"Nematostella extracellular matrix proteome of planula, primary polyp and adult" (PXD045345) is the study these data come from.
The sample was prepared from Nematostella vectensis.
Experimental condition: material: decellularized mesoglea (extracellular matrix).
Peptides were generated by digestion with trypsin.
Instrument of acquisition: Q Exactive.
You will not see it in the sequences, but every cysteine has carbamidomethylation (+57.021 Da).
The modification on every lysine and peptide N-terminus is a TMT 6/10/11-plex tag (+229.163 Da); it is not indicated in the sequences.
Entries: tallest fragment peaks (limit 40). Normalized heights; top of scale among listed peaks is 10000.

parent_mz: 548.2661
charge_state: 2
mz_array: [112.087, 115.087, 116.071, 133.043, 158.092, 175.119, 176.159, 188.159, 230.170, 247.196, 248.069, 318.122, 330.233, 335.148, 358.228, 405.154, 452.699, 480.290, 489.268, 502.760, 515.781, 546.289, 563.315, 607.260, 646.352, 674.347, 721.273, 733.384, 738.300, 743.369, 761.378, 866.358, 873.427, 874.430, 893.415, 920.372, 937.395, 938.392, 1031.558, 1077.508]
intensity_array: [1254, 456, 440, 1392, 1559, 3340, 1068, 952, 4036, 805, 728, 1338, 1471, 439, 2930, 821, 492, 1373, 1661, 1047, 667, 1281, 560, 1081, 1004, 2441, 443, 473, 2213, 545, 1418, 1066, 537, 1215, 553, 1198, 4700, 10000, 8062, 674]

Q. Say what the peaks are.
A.
mz,ion
175.119,y1 +R
335.148,y2 +C
607.260,y5 +GQS
738.300,y6 +M
358.228,b1 +Q
489.268,b2 +M
546.289,b3 +G
674.347,b4 +Q
761.378,b5 +S
158.092,y1-NH3
318.122,y2-NH3
405.154,y3-NH3
721.273,y6-NH3
743.369,b5-H2O
330.233,a1
646.352,a4
733.384,a5
112.087,immonium R-NH3
133.043,immonium C(cam)
230.170,whole tag

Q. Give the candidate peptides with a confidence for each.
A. {"QMGQSCR": 0.99}

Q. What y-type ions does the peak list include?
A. y1, y2, y5 and y6.